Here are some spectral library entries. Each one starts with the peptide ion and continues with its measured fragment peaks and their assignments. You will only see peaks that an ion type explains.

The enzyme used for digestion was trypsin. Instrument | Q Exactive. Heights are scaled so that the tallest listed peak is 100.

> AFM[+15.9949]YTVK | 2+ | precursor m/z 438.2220
120.081 100 imm. F
129.103 29 y_1-H2O
130.087 14 y_1-NH3
136.076 16 imm. Y
147.113 23 y_1
173.129 15 internal-TV-CO
191.118 30 a_2
201.124 4 internal-TV
219.113 10 b_2
246.181 10 y_2
247.108 11 internal-YT-H2O
265.119 3 internal-YT
283.112 5 internal-M[+15.9949]Y-CO
295.112 4 internal-FM[+15.9949]
311.107 9 internal-M[+15.9949]Y
347.230 9 y_3
394.142 9 internal-M[+15.9949]YT-H2O
412.153 4 internal-M[+15.9949]YT
429.214 3 precursor-H2O(2+)
492.286 2 y_4-H2O
510.296 10 y_4
593.331 16 y_5-CH4SO
740.404 7 y_6-CH4SO
Estimated confidence: 0.99

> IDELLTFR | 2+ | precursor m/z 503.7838
120.081 46 imm. F
158.093 17 y_1-NH3
175.119 52 y_1
201.124 26 a_2
229.119 26 b_2
358.162 24 b_3
536.314 33 y_4
649.404 28 y_5
778.447 37 y_6
893.470 100 y_7
Estimated confidence: 0.99